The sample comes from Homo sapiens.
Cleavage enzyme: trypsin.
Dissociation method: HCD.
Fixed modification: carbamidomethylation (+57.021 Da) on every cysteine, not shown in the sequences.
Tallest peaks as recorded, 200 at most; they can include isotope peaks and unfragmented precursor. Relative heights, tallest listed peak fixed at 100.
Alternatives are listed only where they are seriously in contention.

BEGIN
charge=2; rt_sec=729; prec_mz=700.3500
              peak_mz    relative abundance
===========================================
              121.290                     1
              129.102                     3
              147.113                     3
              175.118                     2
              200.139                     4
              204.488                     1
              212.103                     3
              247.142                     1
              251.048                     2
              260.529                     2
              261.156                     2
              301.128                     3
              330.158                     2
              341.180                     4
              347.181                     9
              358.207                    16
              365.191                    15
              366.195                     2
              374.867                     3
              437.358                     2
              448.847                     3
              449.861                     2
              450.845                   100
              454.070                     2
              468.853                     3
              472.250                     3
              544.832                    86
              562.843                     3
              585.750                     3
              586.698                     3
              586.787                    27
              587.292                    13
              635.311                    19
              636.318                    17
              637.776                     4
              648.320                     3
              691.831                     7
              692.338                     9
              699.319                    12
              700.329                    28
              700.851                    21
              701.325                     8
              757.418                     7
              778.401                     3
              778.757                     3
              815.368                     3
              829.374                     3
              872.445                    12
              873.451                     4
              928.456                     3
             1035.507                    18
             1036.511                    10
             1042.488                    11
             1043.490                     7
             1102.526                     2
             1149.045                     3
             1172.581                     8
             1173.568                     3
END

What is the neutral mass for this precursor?
The m/z less the proton mass (1.00728), all multiplied by 2, is 1398.685 Da.

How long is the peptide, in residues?
12 residues in total.

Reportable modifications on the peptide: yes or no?
Yes, it is modified: deamidation on N5.

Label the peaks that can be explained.
* 129.102 = y1-H2O
* 147.113 = y1
* 200.139 = a2
* 261.156 = y2
* 341.180 = y3-NH3
* 347.181 = b3-H2O
* 358.207 = y3
* 365.191 = b3
* 366.195 = b3 M+1
* 472.250 = y4
* 586.787 = y10^2
* 587.292 = y10^2 M+1
* 691.831 = precursor-NH3^2
* 692.338 = precursor-NH3^2 M+1
* 757.418 = y7
* 829.374 = b7
* 872.445 = y8
* 873.451 = y8 M+1
* 928.456 = b8
* 1035.507 = y9
* 1036.511 = y9 M+1
* 1042.488 = b9
* 1043.490 = b9 M+1

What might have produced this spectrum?
NIHYN[Deamidated]SVVNPNK
How sure: 99%

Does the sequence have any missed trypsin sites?
None present.

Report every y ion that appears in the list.
y1, y2, y3, y4, y7, y8, y9 and y10.

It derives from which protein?
OTU domain-containing protein 5 (OTUD5, Q96G74), residues 332 to 343.